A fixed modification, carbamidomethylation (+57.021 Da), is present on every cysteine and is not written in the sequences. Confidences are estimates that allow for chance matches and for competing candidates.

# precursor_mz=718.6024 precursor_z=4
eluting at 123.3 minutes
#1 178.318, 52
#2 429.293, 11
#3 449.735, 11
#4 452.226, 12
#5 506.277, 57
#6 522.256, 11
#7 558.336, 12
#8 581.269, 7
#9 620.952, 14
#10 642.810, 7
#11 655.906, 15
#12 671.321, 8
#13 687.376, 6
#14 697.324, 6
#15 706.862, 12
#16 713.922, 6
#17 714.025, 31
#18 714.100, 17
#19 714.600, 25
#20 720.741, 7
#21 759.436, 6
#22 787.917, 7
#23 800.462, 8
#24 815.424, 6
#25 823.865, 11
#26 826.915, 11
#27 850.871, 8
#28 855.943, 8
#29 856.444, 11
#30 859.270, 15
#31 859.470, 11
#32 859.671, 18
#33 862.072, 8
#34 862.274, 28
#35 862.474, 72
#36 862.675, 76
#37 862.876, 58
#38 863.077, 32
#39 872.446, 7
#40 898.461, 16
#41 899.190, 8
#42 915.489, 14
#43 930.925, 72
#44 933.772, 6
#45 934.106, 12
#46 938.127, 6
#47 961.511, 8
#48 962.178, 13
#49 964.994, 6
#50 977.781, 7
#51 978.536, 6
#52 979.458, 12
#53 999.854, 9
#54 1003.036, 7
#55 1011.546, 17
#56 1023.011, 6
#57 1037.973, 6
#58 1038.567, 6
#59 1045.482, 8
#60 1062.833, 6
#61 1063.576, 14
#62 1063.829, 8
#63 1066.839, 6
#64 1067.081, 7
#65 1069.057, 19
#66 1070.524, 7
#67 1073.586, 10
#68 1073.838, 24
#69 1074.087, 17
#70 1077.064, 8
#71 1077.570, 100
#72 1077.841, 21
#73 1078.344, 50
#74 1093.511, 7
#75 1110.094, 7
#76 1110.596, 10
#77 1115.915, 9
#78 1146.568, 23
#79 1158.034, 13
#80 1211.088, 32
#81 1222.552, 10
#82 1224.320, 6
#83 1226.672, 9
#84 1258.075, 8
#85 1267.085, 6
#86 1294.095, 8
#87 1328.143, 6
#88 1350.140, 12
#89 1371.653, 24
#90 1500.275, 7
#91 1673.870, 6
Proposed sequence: RLAAEELDLPTSPYHFADTFEAYSK, 0.99
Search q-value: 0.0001
Neutral mass: 2870.380 Da
Order not fixed by the main ion series: L2-A3, P10-T11, S12-H15, F16-A17, D18-F20, A22-Y23
Fragment annotation:
c4 429.29
b8++ 449.74
z4 452.23
b9++ 506.28
c5 558.34
z5 581.27
y16+++ 620.95
c6 687.38
precursor-H2O++++ 714.10
c7 800.46
z14++ 823.87
c15++ 855.94
c15++ M+1 856.44
b8 898.46
c8 915.49
y16++ 930.93
c17++ 964.99
z17++ 979.46
b9 1011.55
z19++ 1093.51
c20++ 1146.57
z20++ 1158.03
c21++ 1211.09
z21++ 1222.55
c11 1226.67
z22++ 1258.08
c23++ 1328.14
z24++ 1350.14
c24++ 1371.65

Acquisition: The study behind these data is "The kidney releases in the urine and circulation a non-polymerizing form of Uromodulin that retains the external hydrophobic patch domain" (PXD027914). Proteins were cut into peptides with trypsin. The method of fragmentation was EThcD.